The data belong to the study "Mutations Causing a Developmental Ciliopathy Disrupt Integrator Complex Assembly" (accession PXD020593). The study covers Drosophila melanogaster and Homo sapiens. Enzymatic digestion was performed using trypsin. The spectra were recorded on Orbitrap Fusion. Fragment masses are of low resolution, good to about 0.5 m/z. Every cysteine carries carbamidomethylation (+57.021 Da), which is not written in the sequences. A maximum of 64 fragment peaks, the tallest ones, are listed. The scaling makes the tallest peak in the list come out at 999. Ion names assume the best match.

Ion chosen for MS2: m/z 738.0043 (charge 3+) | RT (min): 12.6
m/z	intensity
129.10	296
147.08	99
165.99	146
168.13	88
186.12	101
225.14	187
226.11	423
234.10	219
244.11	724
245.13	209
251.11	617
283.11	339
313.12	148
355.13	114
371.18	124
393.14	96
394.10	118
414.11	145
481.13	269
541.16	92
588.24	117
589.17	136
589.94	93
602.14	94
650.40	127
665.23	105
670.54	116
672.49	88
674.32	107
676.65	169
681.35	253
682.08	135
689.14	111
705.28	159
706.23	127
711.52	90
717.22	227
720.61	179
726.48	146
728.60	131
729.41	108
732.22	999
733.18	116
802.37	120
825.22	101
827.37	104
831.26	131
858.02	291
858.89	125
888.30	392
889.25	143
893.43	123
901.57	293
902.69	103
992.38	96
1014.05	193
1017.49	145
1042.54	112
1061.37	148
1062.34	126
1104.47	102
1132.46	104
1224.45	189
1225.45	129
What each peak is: 147.08: y1, 244.11: y2, 588.24: y5, 717.22: y6, 831.26: y7, 888.30: y8, 1017.49: y9, 1132.46: y10, 858.02: y15^2+, 901.57: y16^2+, 1014.05: y18^2+, 1042.54: y19^2+, 186.12: b2, 283.11: b3, 541.16: b10^2+, 129.10: y1-H2O, 226.11: y2-H2O, 355.13: y3-H2O, 393.14: b4-H2O, 394.10: b4-NH3, 481.13: b5-NH3, 705.28: b7-H2O, 732.22: prec-H2O^3+, 889.25: y8 isotope
Candidate: QGPQSPKLDEDEGNENTEPK - very high, 99%
Mods: none
Chemical formula: C90H142N26O39
Calculated monoisotopic mass: 2210.9927 Da
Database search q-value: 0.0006
Order not shown by the fragments: P6-E10, N16-E18